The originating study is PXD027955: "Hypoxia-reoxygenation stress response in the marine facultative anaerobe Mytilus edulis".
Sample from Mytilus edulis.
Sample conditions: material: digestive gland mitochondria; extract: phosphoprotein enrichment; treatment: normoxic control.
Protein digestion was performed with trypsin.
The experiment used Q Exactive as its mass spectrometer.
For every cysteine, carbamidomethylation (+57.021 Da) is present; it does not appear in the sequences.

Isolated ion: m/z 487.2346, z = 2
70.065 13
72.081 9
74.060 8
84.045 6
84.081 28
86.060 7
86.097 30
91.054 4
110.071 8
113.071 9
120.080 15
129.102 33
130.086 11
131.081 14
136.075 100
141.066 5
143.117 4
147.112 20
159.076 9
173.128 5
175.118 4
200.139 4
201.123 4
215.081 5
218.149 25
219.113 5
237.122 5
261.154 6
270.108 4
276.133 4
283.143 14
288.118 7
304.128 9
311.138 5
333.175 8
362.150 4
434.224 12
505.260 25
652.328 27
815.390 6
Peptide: GTYFATDAK (0.99)
Mods: none
Monoisotopic mass: 972.4553 Da
Mass error: -0.6 ppm
Cleavages seen: 7 of 8
Protein: Poly [ADP-ribose] polymerase (MEDL_43402, A0A8S3TGB5)
Protein's organism: Mytilus edulis
Observed mass: 972.455 Da
Order not shown by the fragments: G1-T2
Peak annotations: 74.060 (immonium T), 84.081 (immonium K-NH3), 120.080 (immonium F), 129.102 (y1-H2O+), 130.086 (y1-NH3+), 131.081 (a2+), 136.075 (immonium Y), 141.066 (b2-H2O+), 147.112 (y1+), 159.076 (b2+), 200.139 (y2-H2O+), 201.123 (y2-NH3+), 218.149 (y2+), 219.113 (internal FA), 270.108 (internal ATD-H2O), 283.143 (internal YF-CO), 288.118 (internal ATD), 304.128 (b3-H2O+), 311.138 (internal YF), 333.175 (y3+), 434.224 (y4+), 505.260 (y5+), 652.328 (y6+), 815.390 (y7+)